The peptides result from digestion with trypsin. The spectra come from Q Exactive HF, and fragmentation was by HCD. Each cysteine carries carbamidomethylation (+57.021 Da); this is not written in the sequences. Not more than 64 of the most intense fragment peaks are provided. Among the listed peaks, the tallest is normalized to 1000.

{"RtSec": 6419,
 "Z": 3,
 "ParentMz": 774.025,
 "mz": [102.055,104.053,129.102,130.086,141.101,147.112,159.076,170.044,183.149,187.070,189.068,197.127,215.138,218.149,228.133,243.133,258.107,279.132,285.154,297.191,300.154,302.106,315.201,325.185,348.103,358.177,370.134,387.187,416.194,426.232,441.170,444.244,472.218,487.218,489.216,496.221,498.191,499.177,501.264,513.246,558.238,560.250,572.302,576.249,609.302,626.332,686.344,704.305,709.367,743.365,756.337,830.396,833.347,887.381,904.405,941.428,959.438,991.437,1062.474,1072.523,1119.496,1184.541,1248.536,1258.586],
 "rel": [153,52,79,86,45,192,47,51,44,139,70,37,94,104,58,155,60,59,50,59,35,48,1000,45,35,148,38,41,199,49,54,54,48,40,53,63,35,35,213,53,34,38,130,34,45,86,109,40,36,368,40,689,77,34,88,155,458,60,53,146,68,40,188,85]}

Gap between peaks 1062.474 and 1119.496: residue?
The two peaks differ by 57.022; this matches glycine (G), residue mass 57.021.

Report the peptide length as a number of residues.
23 residues in total.

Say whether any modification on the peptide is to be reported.
Yes (oxidation on M7).

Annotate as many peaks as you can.
m/z 102.055: Imm-E
m/z 104.053: Imm-M
m/z 129.102: y1-H2O
m/z 130.086: y1-NH3
m/z 147.112: y1
m/z 159.076: internal SA
m/z 187.070: internal GE
m/z 189.068: b2
m/z 215.138: internal EL-CO
m/z 218.149: y2
m/z 228.133: internal IN
m/z 243.133: internal EL
m/z 258.107: internal AGE
m/z 285.154: internal GIN
m/z 297.191: y3-H2O
m/z 300.154: internal GEL
m/z 315.201: y3
m/z 325.185: internal INP
m/z 358.177: internal PIM[Oxidation]
m/z 387.187: internal LESG
m/z 416.194: b4
m/z 426.232: y4-H2O
m/z 444.244: y4
m/z 472.218: internal NPIM[Oxidation]
m/z 489.216: internal PIM[Oxidation]M
m/z 496.221: b5-NH3
m/z 501.264: y5
m/z 513.246: b5
m/z 572.302: y6
m/z 576.249: internal PIM[Oxidation]MS
m/z 609.302: b6-NH3
m/z 626.332: b6
m/z 686.344: y7
m/z 709.367: b7-CH4SO
m/z 743.365: y8
m/z 756.337: b7-NH3
m/z 830.396: y9
m/z 887.381: b8-NH3
m/z 904.405: b8
m/z 941.428: y10-H2O
m/z 959.438: y10
m/z 991.437: b9
m/z 1062.474: b10
m/z 1072.523: y11
m/z 1119.496: b11
m/z 1184.541: y12-NH3
m/z 1248.536: b12
m/z 1258.586: y13

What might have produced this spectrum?
MGINPIM[Oxidation]MSAGELESGNAGEPAK
Estimated probability: 85%
Not ruled out: MGINPIMM[Oxidation]SAGELESGNAGEPAK (15%)
The site of the modification is ambiguous.

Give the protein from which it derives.
Ribulose bisphosphate carboxylase/oxygenase activase, chloroplastic (RCA, P10896, Arabidopsis thaliana), residues 182 to 204 (other genes whose proteins hold it: 1).

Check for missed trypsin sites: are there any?
None were missed.

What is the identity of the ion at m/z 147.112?
Identity of m/z 147.112: y1 - the last residue (K), charge 1+.